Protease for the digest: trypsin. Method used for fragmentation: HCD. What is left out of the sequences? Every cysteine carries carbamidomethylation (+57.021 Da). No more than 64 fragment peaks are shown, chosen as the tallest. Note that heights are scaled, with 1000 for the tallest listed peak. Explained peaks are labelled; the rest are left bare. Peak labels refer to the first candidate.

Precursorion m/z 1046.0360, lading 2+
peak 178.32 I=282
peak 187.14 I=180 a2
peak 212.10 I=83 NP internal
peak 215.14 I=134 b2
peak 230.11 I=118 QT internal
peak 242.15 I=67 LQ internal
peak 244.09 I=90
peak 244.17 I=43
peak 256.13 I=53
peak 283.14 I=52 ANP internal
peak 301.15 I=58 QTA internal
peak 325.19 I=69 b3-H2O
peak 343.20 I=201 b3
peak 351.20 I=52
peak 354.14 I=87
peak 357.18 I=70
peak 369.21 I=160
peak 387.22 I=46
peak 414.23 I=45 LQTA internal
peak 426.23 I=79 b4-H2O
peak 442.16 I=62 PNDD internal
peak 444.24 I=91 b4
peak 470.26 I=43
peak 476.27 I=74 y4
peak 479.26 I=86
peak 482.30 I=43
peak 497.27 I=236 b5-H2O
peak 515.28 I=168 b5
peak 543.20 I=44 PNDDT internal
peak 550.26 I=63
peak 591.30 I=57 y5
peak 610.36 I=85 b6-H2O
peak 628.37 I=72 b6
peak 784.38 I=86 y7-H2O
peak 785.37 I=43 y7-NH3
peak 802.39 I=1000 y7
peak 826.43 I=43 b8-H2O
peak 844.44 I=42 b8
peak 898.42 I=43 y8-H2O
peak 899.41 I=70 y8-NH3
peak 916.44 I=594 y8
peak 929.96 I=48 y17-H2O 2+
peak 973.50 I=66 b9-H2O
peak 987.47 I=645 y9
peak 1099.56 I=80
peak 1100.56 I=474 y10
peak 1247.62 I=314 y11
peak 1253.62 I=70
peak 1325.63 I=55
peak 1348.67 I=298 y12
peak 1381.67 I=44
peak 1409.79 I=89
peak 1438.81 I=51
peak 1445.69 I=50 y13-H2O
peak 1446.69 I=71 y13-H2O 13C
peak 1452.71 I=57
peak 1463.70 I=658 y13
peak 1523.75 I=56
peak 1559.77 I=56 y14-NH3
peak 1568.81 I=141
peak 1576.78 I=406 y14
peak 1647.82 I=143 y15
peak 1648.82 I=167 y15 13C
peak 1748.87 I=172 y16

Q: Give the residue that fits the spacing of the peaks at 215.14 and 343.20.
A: The observed gap, 128.06, agrees with the residue mass of glutamine (Q), 128.06.

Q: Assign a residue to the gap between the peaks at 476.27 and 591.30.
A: Taking the difference yields 115.03, in agreement with aspartate (D), residue mass 115.03.

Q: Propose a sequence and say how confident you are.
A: TLQTAIDTFLANPNDDTLK (prob. 0.99)

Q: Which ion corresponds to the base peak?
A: The ion observed at m/z 802.39 is y7. It represents the last 7 residues (PNDDTLK), charge 1+.

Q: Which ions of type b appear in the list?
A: b2, b3, b4, b5, b6 and b8.

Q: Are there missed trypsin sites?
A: It has none.

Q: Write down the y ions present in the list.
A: y4, y5, y7, y8, y9, y10, y11, y12, y13, y14, y15 and y16.